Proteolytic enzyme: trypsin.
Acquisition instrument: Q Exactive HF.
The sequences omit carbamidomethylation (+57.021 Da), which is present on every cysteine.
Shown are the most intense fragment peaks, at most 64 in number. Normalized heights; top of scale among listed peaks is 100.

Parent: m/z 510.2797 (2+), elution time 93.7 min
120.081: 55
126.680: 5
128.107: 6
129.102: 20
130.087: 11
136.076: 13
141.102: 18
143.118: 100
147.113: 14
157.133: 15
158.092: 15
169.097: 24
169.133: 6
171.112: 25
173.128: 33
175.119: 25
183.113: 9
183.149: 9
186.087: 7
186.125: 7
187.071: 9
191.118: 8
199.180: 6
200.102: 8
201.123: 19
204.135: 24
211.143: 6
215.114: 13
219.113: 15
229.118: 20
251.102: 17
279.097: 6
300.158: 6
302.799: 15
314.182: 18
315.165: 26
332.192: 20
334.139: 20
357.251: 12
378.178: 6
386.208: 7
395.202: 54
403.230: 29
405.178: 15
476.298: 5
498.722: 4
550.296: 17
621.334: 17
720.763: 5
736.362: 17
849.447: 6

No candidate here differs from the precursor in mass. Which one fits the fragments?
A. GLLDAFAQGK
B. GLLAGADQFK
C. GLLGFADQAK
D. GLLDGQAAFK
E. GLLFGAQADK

Choose A, GLLDAFAQGK.

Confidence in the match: 99%
Peak assignments: {"imm F": 120.081, "y(1)-H2O": 129.102, "y(1)-NH3": 130.087, "a(2)": 143.118, "y(1)": 147.113, "internal QG-CO": 158.092, "b(2)": 171.112, "internal QG": 186.087, "y(2)-H2O": 186.125, "internal DA": 187.071, "internal AF-CO": 191.118, "internal AQ": 200.102, "internal LD-CO": 201.123, "y(2)": 204.135, "internal AF": 219.113, "internal LD": 229.118, "y(3)-H2O": 314.182, "y(3)-NH3": 315.165, "y(3)": 332.192, "internal DAF": 334.139, "y(4)": 403.230, "internal DAFA": 405.178, "y(5)": 550.296, "y(6)": 621.334, "y(7)": 736.362, "y(8)": 849.447}